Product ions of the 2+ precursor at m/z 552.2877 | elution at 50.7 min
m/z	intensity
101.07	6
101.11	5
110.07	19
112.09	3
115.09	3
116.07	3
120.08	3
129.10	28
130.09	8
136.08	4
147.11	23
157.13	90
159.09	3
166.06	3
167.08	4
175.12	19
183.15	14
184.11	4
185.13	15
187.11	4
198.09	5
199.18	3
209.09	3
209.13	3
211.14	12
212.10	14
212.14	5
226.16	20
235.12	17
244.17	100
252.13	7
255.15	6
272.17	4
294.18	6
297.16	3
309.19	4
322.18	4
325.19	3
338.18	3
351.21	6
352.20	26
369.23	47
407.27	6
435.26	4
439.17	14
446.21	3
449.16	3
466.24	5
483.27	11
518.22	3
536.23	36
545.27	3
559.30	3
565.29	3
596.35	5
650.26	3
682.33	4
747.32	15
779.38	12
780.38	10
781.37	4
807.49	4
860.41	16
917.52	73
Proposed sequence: LPNPHWDPK, almost certain
Modified residues: none | Calculated mass: 1102.5560 Da | Intensity explained: 43% | Peptide ends: one end was not made by the enzyme
Fragment annotation: 101.11 is imm(K), 110.07 is imm(H), 129.10 is y1-H2O, 130.09 is y1-NH3, 147.11 is y1, 159.09 is imm(W), 183.15 is a2, 211.14 is b2, 226.16 is y2-H2O, 244.17 is y2, 325.19 is b3, 439.17 is internal HWD, 446.21 is internal PNPH, 536.23 is internal PHWD, 545.27 is y4, 559.30 is b5, 682.33 is y5, 747.32 is internal PNPHWD, 779.38 is y6, 860.41 is b7

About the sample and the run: Digestion of the proteins employed trypsin. Note that the data were acquired on Q Exactive HF with HCD fragmentation.